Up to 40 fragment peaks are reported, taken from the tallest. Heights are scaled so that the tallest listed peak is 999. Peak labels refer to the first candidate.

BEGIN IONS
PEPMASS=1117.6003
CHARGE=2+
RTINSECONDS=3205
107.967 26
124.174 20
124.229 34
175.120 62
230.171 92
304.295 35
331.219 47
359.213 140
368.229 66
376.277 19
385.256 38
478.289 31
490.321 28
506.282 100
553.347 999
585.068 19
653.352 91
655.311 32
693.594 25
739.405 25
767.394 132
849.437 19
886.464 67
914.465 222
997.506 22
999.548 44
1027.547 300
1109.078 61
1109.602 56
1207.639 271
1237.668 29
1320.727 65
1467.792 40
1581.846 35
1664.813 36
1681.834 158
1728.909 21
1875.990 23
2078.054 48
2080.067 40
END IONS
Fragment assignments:
  175.120 y1 +R
  385.256 y3 +PI
  553.347 y5 +PA
  997.506 y9
  1207.639 y11 +PL
  1320.727 y12 +L
  1467.792 y13 +F
  1581.846 y14 +N
  1728.909 y15 +F
  1875.990 y16 +F
  359.213 b1 +(tmt)-E
  506.282 b2 +F
  653.352 b3 +F
  767.394 b4 +N
  914.465 b5 +F
  1027.547 b6 +L
  1237.668 b8 +PL
  1681.834 b12
  368.229 y3-NH3
  1664.813 b12-NH3
  331.219 a1
  478.289 a2
  886.464 a5
  999.548 a6
  1109.078 p-NH3++
  230.171 cleaved tag
Best hit: (tmt)-EFFNFLPLSNQDPAPIR - secure
Chemical formula: C102[13C]4H157N24[15N]O28
Matched intensity: 88%
Bonds covered: 10 of 16
Protein: Propionyl-CoA carboxylase beta chain, mitochondrial (Pccb, A6I2G1)
Position in protein: 275-291
Organism: Rattus norvegicus
Observed mass: 2233.186 Da

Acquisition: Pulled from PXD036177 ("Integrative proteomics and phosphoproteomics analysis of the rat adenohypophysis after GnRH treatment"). organism=Rattus norvegicus. Sample conditions: material: adenohypophysis; multiplexed conditions: negative control and GnRH (gonadorelin) treated. The enzyme used for digestion was trypsin. Instrument used: Q Exactive HF. Fragmentation used: HCD.